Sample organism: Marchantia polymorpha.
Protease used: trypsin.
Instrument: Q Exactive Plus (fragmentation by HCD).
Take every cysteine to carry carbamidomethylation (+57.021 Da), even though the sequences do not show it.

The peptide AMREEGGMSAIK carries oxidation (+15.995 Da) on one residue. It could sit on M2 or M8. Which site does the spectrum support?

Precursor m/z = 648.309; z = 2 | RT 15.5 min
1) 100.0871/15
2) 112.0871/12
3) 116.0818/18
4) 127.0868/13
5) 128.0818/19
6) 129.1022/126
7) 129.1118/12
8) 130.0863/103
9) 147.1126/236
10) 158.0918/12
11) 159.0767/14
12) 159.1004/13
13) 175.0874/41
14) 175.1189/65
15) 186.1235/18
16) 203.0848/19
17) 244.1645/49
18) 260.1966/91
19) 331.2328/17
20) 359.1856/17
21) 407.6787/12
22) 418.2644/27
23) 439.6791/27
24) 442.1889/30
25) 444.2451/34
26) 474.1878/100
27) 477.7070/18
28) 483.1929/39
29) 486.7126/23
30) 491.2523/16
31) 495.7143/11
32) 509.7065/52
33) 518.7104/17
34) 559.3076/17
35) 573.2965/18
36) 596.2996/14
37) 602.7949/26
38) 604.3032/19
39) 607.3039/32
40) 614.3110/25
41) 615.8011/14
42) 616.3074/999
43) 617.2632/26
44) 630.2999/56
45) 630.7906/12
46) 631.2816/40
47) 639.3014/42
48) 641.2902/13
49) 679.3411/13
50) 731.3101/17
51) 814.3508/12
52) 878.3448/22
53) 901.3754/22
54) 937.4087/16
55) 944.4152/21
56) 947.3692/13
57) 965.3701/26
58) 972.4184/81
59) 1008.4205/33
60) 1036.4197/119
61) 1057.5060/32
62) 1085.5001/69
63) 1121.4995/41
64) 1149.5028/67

What is seen for b2 at 203.0848, b3 at 359.1856 and b5 at 617.2632 fits M8 and does not fit M2. It sits on M8: AMREEGGM[Oxidation]SAIK.

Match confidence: 99%
Ion assignments: precursor-64^2+ 616.3074, y1 147.1126, y1-18 129.1022, b10 1036.4197, y1-17 130.0863, b9-18^2+ 474.1878, y2 260.1966, b10-64 972.4184, b11-64 1085.5001, b11 1149.5028, b10-18^2+ 509.7065, precursor-18^2+ 639.3014, a11 1121.4995, a2 175.0874, b9^2+ 483.1929, a10 1008.4205, b8^2+ 439.6791, y4 418.2644, b5 617.2632, b9 965.3701, b9-64 901.3754, b8 878.3448, b2 203.0848, y6-18 604.3032, b3 359.1856, b10^2+ 518.7104, y3 331.2328, b7 731.3101, b9-18 947.3692, y7 679.3411, b8-64 814.3508, R-17 immonium 112.0871, R immonium 129.1118